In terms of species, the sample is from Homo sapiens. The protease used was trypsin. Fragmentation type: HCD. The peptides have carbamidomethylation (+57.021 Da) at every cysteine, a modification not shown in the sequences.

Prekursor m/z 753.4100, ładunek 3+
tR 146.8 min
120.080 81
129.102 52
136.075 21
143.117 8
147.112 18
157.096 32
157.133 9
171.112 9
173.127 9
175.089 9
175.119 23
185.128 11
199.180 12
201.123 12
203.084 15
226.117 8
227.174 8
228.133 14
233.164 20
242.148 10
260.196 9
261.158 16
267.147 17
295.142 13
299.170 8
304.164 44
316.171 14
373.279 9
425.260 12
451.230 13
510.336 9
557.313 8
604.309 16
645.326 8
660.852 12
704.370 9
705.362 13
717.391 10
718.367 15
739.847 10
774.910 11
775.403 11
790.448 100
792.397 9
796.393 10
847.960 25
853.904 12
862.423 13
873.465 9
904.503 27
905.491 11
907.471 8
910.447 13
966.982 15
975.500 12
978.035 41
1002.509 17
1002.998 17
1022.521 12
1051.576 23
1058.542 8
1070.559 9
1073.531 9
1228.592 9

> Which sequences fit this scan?
[Carbamyl]-IFFIDPNERPVTLYHLLK (0.99)

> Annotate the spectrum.
147.112	y1
260.196	y2
373.279	y3
510.336	y4
790.448	y13++
847.960	y14++
904.503	y15++
978.035	y16++
1051.576	y17++
157.096	b1
304.164	b2
451.230	b3
129.102	a1
173.127	internal VT-CO
199.180	internal LL-CO
201.123	internal VT
227.174	internal LL
233.164	internal FI-CO
261.158	internal FI
267.147	internal FF-CO
295.142	internal FF
120.080	immonium F
136.075	immonium Y